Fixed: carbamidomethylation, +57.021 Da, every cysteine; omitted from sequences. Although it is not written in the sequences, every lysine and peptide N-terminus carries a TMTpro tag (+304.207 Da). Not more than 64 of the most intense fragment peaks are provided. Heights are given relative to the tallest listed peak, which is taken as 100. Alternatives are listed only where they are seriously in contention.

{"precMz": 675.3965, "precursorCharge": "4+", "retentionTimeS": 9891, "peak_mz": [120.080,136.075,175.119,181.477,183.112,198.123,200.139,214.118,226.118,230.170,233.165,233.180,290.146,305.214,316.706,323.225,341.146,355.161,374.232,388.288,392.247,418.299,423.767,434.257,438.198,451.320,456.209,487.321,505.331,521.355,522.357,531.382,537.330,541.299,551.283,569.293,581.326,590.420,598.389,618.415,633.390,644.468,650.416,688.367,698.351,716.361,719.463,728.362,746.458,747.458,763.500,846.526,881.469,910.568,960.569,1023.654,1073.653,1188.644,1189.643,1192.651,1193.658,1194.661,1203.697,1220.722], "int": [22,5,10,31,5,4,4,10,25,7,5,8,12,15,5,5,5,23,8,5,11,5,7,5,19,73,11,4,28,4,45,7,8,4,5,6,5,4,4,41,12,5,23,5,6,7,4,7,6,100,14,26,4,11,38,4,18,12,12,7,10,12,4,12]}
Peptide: SLLEVNLFPQETLFLQAK, confident
PTMs: only the fixed ones
Intensity explained: 68%
Backbone bonds with an ion: 14 of 17
Protein: FAS-associated factor 1 (Faf1, P54731)
Protein's organism: Mus musculus
Measured neutral mass: 2697.557 Da
Peak identities: b4 747.458; y1 451.320; y2 522.357; b3 618.415; b6 960.569; b2 505.331; b5 846.526; PQ internal 226.118; PQE internal 355.161; y3 650.416; immonium F 120.080; b7 1073.653; tag ion 305.214; y4 763.500; b8 1220.722; y3-NH3 633.390; y5 910.568; b1 392.247; PQET internal 456.209; VN internal 214.118; PQETLF internal 716.361; PQETL internal 569.293; PQ-CO internal 198.123; a4 719.463; a3 590.420; y6 1023.654; b8-NH3 1203.697; b2-H2O 487.321

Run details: Organisms in this study: Homo sapiens and Mus musculus. Sample details: run type: fraction series; material: hippocampus; tmt channels: wild type and Crbn knockout mice (4 each); fraction: 7. Digestion was done with trypsin. Acquired on Orbitrap Eclipse with HCD.